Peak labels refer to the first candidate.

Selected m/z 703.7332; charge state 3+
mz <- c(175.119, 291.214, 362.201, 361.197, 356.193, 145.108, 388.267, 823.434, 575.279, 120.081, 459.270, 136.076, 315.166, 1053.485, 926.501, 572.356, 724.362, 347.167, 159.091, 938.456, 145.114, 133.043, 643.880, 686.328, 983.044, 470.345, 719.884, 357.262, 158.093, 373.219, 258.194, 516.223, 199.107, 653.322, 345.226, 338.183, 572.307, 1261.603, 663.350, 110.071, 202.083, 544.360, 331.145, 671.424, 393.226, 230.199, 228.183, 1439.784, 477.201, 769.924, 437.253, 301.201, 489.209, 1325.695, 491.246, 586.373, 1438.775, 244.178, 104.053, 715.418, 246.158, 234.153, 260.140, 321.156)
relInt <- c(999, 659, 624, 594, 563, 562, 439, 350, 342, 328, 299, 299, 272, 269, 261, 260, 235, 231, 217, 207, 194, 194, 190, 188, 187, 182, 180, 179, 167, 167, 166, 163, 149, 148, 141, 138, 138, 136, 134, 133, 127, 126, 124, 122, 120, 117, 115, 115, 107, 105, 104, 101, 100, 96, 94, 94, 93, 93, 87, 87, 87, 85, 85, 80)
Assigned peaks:
175.119	y1+ +R
338.183	y2+ +Y
437.253	y3+ +V
653.322	y5+ +SE
724.362	y6+ +A
823.434	y7+ +V
938.456	y8+ +D
1053.485	y9+ +D
1325.695	y10+ +K[iTRAQ4plex]
663.350	y10++
1438.775	y11+ +I
719.884	y11++
926.501	y15++
258.194	b1+ +[iTRAQ4plex]-I
345.226	b2+ +S
459.270	b3+ +N
572.356	b4+ +I
671.424	b5+ +V
586.373	b8++ +IK[iTRAQ4plex]D
643.880	b9++ +D
158.093	y1-NH3+
321.156	y2-NH3+
230.199	a1+
544.360	a4+
315.166	int. SNI
136.076	Imm-Y
145.108	intact tag
1439.784	y11+ isotope
Assignment: [iTRAQ4plex]-ISNIVIK[iTRAQ4plex]DDVASEVYR
P(correct): 99%
Calculated mass: 2108.1721 Da
Error: +2.7 ppm
Source protein: GPI-anchor transamidase component PIGS (Pigs, Q6PD26)
Protein positions: 452-467
Neutral mass: 2108.178 Da

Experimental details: Derived from Mus musculus. Experimental condition: material: sperm; itraq mix: Cmtm4 knockout and wild type. The proteins were cleaved with trypsin. Instrument used: Q Exactive.